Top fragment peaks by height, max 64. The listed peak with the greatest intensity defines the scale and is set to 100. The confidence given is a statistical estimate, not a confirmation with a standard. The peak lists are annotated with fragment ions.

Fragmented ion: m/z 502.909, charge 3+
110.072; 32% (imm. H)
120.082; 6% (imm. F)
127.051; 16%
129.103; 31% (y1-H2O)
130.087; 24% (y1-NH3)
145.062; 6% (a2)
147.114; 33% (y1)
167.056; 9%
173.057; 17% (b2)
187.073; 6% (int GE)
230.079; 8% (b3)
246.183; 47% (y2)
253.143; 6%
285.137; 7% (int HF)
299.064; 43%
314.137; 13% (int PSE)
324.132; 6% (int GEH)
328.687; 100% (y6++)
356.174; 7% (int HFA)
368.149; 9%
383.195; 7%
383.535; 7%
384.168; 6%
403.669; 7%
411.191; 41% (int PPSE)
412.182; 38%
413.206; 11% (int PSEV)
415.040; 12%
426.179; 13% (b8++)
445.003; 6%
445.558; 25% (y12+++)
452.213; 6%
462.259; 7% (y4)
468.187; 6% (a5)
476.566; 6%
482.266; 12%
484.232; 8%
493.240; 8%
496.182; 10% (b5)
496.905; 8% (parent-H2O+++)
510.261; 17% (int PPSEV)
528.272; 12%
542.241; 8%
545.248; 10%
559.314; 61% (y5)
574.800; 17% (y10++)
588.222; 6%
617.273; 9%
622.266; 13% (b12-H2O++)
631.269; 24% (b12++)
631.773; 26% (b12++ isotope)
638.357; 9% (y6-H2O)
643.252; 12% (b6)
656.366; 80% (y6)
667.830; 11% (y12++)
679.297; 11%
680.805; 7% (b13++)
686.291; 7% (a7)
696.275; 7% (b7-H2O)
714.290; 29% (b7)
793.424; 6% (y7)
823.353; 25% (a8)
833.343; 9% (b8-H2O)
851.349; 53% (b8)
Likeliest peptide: GDGEHFAHPPSEVK
Assignment confidence: 0.99
Intensity explained: 77%
Backbone bonds with an ion: 11 of 13
From protein: Cilia- and flagella-associated protein 36 (CFAP36, Q96G28)
Protein positions: 203-216
Organism: Homo sapiens
Neutral mass: 1505.705 Da

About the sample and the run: Source organism: Homo sapiens. Fragmentation: HCD.